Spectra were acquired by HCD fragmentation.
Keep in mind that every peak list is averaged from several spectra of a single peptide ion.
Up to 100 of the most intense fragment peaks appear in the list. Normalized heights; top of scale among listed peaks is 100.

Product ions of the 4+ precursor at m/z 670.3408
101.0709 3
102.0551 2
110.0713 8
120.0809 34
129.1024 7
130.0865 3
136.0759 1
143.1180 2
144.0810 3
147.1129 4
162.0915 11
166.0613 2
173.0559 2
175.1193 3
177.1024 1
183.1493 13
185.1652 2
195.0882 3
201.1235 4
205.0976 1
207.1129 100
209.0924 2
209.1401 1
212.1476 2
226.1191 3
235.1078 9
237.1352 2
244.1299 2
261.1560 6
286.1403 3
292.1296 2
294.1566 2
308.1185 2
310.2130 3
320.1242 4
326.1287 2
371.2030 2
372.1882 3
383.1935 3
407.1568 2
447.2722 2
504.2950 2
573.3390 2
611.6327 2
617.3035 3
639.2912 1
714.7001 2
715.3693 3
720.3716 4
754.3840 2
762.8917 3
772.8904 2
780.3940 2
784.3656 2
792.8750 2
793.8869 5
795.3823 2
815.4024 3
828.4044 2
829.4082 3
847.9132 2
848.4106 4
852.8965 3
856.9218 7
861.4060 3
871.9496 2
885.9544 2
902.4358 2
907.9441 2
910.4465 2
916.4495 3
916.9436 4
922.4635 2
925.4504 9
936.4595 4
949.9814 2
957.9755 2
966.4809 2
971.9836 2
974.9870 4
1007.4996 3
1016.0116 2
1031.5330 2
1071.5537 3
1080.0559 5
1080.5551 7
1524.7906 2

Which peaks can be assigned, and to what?
101.0709 = Imm-Q | 110.0713 = Imm-H | 120.0809 = Imm-F | 129.1024 = y1-H2O | 130.0865 = y1-NH3 | 147.1129 = y1 | 173.0559 = internal-GD | 177.1024 = internal-FG-CO | 195.0882 = internal-HG | 201.1235 = internal-IS | 205.0976 = internal-FG | 207.1129 = a2 | 209.1401 = internal-VH-CO | 235.1078 = b2 | 237.1352 = internal-VH | 244.1299 = y2-NH3 | 261.1560 = y2 | 286.1403 = internal-GDI | 292.1296 = b3 | 294.1566 = internal-VHG | 310.2130 = internal-PLV | 320.1242 = internal-FGD | 326.1287 = internal-HGM | 371.2030 = y3-H2O | 372.1882 = y3-NH3 | 383.1935 = internal-GDIP | 407.1568 = b4 | 447.2722 = internal-PLVH | 504.2950 = internal-PLVHG | 573.3390 = y5 | 617.3035 = b6 | 720.3716 = y20(3+) | 754.3840 = y14-NH3(2+) | 762.8917 = y14(2+) | 815.4024 = y23(3+) | 828.4044 = b16(2+) | 847.9132 = y16-H2O(2+) | 848.4106 = y16-NH3(2+) | 856.9218 = y16(2+) | 910.4465 = y8 | 916.4495 = y17-H2O(2+) | 916.9436 = y17-NH3(2+) | 925.4504 = y17(2+) | 966.4809 = b9 | 974.9870 = y18(2+) | 1031.5330 = y19(2+) | 1071.5537 = y20-NH3(2+) | 1080.0559 = y20(2+) | 1080.5551 = y10 | 1524.7906 = y14

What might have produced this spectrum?
SFGDIPLVHGMPFISGIGIEALQNK plus a potassium ion in place of a proton (+37.956 Da), site not determined - 99%

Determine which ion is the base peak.
mz=207.1129; ion=a2; description=the first 2 residues (SF), charge 1+, minus CO

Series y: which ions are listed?
y1, y2, y5, y8, y10, y14, y16, y17, y18, y19, y20 and y23.

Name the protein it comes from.
PTS system galactitol-specific EIIB component (gatB, P37188), residues 63 to 87.